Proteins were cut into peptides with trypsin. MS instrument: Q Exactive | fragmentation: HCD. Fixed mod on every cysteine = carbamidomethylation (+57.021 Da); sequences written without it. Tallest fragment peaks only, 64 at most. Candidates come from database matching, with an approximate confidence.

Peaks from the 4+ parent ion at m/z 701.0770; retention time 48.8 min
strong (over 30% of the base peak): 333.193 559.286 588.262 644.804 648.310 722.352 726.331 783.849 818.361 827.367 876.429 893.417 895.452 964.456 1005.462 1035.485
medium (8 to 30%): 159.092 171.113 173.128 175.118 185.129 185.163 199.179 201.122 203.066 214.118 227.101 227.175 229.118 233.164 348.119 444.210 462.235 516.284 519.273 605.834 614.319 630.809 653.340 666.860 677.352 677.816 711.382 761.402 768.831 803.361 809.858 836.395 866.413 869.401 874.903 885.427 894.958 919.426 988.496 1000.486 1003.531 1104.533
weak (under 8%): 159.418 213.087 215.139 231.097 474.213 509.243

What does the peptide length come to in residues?
Number of residues: 26.

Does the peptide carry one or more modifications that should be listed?
The answer is no.

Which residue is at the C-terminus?
Lysine, i.e. K.

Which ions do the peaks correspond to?
y2 333.193, y3 462.235, y4 559.286, y5 722.352, y6 836.395, y7 893.417, y8 964.456, y9 1035.485, b3 214.118, b12++ 588.262, b13++ 644.804, b14++ 726.331, b15++ 783.849, b16++ 827.367, b18++ 919.426, y8-NH3++ 474.213, y9-H2O++ 509.243, b16-H2O++ 818.361, b17-H2O++ 874.903, int(SI-CO) 173.128, int(IA) 185.129, int(SI) 201.122, int(DS) 203.066, int(PE) 227.101, int(DL) 229.118, immonium W 159.092

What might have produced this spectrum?
VGGANHSHATQDLYDSIAAGNYPEWK 99%

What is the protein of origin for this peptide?
Catalase (CAT1, C6FFS2), residues 243 to 268 (shared; other genes: 2).

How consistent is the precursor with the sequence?
theoretical_mz=701.0783; error=-1.9 ppm.